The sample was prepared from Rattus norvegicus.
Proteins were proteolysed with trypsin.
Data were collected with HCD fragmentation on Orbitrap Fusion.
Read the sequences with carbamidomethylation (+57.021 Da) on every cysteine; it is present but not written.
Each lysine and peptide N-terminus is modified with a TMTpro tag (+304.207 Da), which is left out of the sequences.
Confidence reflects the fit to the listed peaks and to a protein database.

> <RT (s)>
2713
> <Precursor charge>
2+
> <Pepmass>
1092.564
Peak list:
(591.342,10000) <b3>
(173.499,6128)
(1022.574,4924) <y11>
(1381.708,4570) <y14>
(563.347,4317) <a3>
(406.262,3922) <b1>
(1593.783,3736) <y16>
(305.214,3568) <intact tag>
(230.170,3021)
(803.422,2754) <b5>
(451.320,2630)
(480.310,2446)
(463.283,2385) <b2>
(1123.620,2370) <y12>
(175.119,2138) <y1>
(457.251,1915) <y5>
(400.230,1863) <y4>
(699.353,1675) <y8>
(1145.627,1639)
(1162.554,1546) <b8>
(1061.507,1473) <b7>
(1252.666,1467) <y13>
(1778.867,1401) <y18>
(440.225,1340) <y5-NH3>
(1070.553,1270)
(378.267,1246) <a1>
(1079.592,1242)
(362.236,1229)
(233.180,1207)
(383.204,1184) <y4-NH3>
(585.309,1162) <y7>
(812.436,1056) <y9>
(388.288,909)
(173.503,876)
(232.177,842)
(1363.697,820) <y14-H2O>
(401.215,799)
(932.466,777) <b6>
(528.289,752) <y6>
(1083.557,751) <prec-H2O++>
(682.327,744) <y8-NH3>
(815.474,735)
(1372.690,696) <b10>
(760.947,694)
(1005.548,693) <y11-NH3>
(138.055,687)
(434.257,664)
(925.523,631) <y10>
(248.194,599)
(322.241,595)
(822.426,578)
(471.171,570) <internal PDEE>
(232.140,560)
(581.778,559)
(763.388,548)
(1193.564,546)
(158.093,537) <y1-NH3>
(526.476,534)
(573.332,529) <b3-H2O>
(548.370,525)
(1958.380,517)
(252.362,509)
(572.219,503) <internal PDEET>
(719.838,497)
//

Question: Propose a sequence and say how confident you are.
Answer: {"TGQPDEETPLLNGAGPGAR": "99%"}

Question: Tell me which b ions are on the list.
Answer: b1, b2, b3, b5, b6, b7, b8 and b10.

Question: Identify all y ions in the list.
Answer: y1, y4, y5, y6, y7, y8, y9, y10, y11, y12, y13, y14, y16 and y18.